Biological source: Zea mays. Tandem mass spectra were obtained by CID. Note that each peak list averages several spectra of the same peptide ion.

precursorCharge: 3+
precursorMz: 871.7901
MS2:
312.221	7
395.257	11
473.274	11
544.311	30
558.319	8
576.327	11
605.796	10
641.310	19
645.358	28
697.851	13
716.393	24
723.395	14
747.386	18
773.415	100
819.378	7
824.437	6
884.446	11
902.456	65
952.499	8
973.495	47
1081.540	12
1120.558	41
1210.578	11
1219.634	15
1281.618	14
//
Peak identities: y4 473.274, y5 +A 544.311, y6 +T 645.358, y7 +A 716.393, y8 +G 773.415, y9 +E 902.456, y10 +A 973.495, y11 +F 1120.558, y12 +V 1219.634, b3 +VLV 312.221, b5 +TY 576.327, b6 +F 723.395, b7 +T 824.437, b9 +GA 952.499, b10 +E 1081.540, b11 +E 1210.578, b12 +A 1281.618, y9-18 884.446, b4-18 395.257, b5-18 558.319
Sequences that fit:
1. VLVTYFTGAEEAIVFAEGATAQGIR, probability 99%
PTMs: none | Formula: C119H185N29O37 | Theoretical neutral mass: 2612.3486 Da | Intensity explained: 88% | Stretches of unproven order: V1-V3, T4-Y5, G8-A9, Q22-R25